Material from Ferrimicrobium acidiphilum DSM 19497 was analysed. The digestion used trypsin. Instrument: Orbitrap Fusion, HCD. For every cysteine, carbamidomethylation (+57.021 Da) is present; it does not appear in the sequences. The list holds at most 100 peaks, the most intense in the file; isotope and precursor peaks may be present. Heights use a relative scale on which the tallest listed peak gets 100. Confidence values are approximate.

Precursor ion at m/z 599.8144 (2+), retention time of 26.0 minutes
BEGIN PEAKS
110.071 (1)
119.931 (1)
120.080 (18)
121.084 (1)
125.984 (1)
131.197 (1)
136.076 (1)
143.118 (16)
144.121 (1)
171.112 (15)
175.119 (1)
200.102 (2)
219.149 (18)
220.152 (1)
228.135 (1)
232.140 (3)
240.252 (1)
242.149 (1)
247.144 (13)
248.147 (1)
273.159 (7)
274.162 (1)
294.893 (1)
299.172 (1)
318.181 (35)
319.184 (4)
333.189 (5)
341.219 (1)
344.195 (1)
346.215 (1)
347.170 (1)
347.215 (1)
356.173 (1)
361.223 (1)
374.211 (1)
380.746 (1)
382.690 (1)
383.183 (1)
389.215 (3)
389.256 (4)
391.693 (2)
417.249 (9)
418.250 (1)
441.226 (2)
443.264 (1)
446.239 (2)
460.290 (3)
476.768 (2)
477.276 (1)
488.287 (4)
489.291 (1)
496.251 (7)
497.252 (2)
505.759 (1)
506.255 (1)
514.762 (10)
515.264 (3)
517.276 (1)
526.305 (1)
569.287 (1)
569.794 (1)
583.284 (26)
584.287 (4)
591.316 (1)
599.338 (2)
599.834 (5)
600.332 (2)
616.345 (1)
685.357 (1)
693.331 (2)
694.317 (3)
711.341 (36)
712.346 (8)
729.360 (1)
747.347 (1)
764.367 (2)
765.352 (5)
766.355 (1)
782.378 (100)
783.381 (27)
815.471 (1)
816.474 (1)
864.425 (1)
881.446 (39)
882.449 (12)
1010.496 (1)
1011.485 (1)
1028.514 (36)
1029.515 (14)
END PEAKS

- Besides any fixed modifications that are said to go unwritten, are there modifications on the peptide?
  Negative.

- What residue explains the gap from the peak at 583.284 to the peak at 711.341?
  The two peaks differ by 128.057; this matches glutamine (Q), residue mass 128.059.

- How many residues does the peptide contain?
  Number of residues: 11.

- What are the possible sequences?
  AVFVAQSYTGR
Estimated confidence: 99%
Competing matches: -

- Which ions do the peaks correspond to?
  120.080 -> F immonium | 121.084 -> F immonium 13C | 136.076 -> Y immonium | 143.118 -> a2 | 144.121 -> a2 13C | 171.112 -> b2 | 175.119 -> y1 | 200.102 -> internal AQ | 219.149 -> internal VF-28 | 220.152 -> internal VF-28 13C | 232.140 -> y2 | 247.144 -> internal VF | 248.147 -> internal VF 13C | 299.172 -> internal VAQ | 318.181 -> b3 | 319.184 -> b3 13C | 333.189 -> y3 | 346.215 -> internal VFV | 347.170 -> y6-18^2 | 347.215 -> internal VFV 13C | 356.173 -> y6^2 | 382.690 -> y7-18^2 | 383.183 -> y7-17^2 | 389.256 -> a4 | 391.693 -> y7^2 | 417.249 -> b4 | 418.250 -> b4 13C | 441.226 -> y8^2 | 446.239 -> internal FVAQ | 460.290 -> a5 | 488.287 -> b5 | 489.291 -> b5 13C | 496.251 -> y4 | 497.252 -> y4 13C | 505.759 -> y9-18^2 | 514.762 -> y9^2 | 515.264 -> y9^2 13C | 583.284 -> y5 | 584.287 -> y5 13C | 616.345 -> b6 | 693.331 -> y6-18 | 694.317 -> y6-17 | 711.341 -> y6 | 712.346 -> y6 13C | 764.367 -> y7-18 | 765.352 -> y7-17 | 766.355 -> y7-17 13C | 782.378 -> y7 | 783.381 -> y7 13C | 864.425 -> y8-17 | 881.446 -> y8 | 882.449 -> y8 13C | 1010.496 -> y9-18 | 1011.485 -> y9-17 | 1028.514 -> y9 | 1029.515 -> y9 13C

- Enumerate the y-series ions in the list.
  y1, y2, y3, y4, y5, y6, y7, y8 and y9.